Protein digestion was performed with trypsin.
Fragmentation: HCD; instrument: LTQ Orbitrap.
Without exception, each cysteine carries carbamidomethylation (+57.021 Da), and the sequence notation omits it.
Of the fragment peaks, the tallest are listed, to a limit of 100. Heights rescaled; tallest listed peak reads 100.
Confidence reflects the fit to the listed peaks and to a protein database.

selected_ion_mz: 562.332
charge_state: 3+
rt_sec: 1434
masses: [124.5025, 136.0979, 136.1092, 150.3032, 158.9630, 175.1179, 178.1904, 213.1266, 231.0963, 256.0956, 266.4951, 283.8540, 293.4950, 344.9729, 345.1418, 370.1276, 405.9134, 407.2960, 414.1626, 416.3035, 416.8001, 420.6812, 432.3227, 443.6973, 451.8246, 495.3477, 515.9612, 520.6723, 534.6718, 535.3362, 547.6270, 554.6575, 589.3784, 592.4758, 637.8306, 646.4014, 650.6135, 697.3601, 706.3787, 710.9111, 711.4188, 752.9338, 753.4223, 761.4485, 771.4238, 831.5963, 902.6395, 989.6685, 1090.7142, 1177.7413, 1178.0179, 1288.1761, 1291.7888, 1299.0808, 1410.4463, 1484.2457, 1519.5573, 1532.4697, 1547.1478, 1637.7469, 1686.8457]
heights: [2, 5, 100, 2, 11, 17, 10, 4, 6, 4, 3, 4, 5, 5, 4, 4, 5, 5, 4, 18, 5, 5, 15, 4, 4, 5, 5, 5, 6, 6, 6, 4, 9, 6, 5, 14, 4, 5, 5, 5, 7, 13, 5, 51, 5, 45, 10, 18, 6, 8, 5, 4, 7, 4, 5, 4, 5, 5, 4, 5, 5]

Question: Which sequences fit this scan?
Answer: [+32.0564]-MTENSTSAPAAK[+32.0564]PK[+32.0564]R
Match probability: 90%

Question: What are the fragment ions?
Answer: a1 136.1092 | y14^2 761.4485 | y7 831.5963 | y9 989.6685 | y7^2 416.3035 | y1 175.1179 | y3 432.3227 | y12^2 646.4014 | y14-NH3^2 752.9338 | y8 902.6395 | y11^2 589.3784 | y11 1177.7413 | y12 1291.7888 | y13^2 isotope 711.4188 | y4 592.4758 | y10 1090.7142 | int(TE) 231.0963 | y13^2 710.9111 | y9^2 495.3477 | y8^2 451.8246 | int(TEN) 345.1418

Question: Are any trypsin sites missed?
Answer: Zero.

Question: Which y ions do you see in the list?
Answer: y1, y3, y4, y7, y8, y9, y10, y11, y12, y13 and y14.

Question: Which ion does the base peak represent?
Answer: m/z 136.1092 is a1: the first residue (M), charge 1+, minus CO.